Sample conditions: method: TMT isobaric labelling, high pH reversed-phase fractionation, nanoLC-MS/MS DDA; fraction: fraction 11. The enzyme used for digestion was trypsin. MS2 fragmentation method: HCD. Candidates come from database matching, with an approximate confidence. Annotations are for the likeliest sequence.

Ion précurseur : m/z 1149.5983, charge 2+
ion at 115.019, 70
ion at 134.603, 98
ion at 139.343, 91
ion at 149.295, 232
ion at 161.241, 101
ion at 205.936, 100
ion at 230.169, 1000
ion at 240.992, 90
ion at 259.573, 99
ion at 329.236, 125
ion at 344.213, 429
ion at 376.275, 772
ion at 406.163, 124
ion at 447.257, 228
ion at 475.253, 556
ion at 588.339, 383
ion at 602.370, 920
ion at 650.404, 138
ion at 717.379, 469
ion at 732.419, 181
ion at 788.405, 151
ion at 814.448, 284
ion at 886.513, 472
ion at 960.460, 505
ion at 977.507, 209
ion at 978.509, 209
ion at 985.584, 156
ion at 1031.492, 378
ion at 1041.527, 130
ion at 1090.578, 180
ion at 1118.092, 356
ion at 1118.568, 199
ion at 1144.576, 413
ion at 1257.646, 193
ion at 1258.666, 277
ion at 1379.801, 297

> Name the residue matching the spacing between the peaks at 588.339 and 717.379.
The gap comes to 129.040. The residue that fits is glutamate (E), residue mass 129.043.

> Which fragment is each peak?
230.169: whole tag, 602.370: y3, 376.275: y1, 475.253: b2, 960.460: b7, 717.379: b4, 344.213: b1, 1144.576: b9, 588.339: b3, 1031.492: b8, 814.448: y5-CH4SO, 447.257: a2, 978.509: y6-CH4SO M+1, 977.507: y6-CH4SO, 1257.646: b10, 788.405: b5, 1041.527: y6

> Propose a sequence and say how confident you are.
[+229.1629]-NMIEAGDALIYM[+15.9949]EPEK[+229.1629]
Match confidence: 0.90

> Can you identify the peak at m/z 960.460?
m/z: 960.460 | Ion: b7 | Description: the first 7 residues (NMIEAGD), charge 1+

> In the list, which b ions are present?
b1, b2, b3, b4, b5, b7, b8, b9 and b10.

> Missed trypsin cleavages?
Zero missed sites.

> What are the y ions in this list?
y1, y3 and y6.